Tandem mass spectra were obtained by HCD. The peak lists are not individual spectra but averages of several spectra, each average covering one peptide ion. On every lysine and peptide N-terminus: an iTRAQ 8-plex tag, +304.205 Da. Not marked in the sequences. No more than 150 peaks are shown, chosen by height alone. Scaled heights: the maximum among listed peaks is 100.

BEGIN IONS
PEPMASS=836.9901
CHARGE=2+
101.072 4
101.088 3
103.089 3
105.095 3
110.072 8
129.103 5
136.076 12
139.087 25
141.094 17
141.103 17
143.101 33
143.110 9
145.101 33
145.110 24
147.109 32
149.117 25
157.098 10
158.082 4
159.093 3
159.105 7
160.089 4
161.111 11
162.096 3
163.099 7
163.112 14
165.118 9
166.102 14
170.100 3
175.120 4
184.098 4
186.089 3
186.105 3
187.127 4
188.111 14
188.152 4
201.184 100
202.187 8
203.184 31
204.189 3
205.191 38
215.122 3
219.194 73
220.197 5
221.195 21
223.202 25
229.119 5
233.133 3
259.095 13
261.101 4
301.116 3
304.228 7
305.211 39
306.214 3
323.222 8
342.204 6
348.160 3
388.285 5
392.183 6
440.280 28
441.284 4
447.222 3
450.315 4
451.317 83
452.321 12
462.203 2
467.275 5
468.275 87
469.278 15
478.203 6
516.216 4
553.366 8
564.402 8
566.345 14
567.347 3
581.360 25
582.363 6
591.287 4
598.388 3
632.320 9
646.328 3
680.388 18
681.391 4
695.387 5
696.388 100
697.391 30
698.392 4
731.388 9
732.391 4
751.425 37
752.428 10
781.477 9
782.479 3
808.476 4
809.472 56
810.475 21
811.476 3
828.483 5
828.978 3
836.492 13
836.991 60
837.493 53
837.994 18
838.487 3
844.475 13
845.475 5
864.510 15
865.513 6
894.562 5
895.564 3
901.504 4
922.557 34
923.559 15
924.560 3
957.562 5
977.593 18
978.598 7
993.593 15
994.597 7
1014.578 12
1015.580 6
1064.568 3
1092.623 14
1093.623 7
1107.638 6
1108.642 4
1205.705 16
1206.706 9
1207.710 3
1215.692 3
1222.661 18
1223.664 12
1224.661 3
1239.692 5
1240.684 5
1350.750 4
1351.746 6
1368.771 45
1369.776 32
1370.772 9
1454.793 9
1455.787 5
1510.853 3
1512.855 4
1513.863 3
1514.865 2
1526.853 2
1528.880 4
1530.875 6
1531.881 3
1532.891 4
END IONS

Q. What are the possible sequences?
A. YLDLIANDK
Confidence in the match: secure, 99%

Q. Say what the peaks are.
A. 136.076 [immonium Y], 301.116 [internal-AND], 305.211 [cleaved tag], 306.214 [cleaved tag isotope], 342.204 [internal-LDL], 440.280 [a1], 441.284 [a1 isotope], 451.317 [y1], 452.321 [y1 isotope], 468.275 [b1], 469.278 [b1 isotope], 553.366 [a2], 566.345 [y2], 567.347 [y2 isotope], 581.360 [b2], 582.363 [b2 isotope], 680.388 [y3], 681.391 [y3 isotope], 696.388 [b3], 697.391 [b3 isotope], 698.392 [b3 2nd isotope], 751.425 [y4], 752.428 [y4 isotope], 781.477 [a4], 782.479 [a4 isotope], 809.472 [b4], 810.475 [b4 isotope], 811.476 [b4 2nd isotope], 828.483 [precursor-NH3++], 828.978 [precursor-NH3++ isotope], 836.991 [precursor++], 837.493 [precursor++ isotope], 837.994 [precursor++ 2nd isotope], 838.487 [precursor++ 3rd isotope], 864.510 [y5], 865.513 [y5 isotope], 894.562 [a5], 895.564 [a5 isotope], 922.557 [b5], 923.559 [b5 isotope], 924.560 [b5 2nd isotope], 977.593 [y6], 978.598 [y6 isotope], 993.593 [b6], 994.597 [b6 isotope], 1092.623 [y7], 1093.623 [y7 isotope], 1107.638 [b7], 1108.642 [b7 isotope], 1205.705 [y8], 1206.706 [y8 isotope], 1207.710 [y8 2nd isotope], 1222.661 [b8], 1223.664 [b8 isotope], 1224.661 [b8 2nd isotope]

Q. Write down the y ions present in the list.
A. y1, y2, y3, y4, y5, y6, y7 and y8.

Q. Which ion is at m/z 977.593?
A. The peak at m/z 977.593 is y6: the last 6 residues (LIANDK), charge 1+.

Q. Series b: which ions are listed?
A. b1, b2, b3, b4, b5, b6, b7 and b8.